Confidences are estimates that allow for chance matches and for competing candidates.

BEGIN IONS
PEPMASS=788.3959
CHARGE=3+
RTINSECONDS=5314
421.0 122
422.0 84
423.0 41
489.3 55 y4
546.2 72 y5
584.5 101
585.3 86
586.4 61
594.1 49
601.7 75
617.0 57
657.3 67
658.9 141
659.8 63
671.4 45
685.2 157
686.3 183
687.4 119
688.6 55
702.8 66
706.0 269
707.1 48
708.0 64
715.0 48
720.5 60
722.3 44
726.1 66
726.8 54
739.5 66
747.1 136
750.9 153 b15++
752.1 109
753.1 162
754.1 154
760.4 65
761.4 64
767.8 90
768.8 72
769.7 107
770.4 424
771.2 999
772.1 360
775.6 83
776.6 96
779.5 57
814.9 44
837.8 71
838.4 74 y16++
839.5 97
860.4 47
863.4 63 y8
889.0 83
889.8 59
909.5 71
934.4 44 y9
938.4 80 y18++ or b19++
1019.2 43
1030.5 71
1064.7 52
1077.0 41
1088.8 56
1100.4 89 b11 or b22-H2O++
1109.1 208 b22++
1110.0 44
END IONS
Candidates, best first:
1) LSGETTVQNAVTEVAAM(+15.99)VGENVK | 90%
Molecular formula: C98H167N27O38S; Measured neutral mass: 2362.166 Da

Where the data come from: Digestion was done with trypsin. Ions fragmented via CID. Fragment masses are of low resolution, good to about 0.5 m/z.